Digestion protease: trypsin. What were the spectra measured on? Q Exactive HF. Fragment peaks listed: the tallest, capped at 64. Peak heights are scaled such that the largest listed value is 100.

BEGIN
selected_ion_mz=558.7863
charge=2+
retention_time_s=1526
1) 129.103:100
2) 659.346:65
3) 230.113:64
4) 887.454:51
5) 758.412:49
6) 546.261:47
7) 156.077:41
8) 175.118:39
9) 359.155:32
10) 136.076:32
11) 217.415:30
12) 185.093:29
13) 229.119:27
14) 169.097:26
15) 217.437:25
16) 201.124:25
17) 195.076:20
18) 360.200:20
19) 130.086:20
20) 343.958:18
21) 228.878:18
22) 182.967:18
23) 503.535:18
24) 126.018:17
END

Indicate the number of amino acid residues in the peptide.
Length: 10 residues.

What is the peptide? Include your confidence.
TQEVLGEQGR (99%)

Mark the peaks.
y(1) at 175.118, int(EV-CO) at 201.124, int(EV) at 229.119, b(2) at 230.113, b(3) at 359.155, y(3) at 360.200, y(5) at 546.261, y(6) at 659.346, y(7) at 758.412, y(8) at 887.454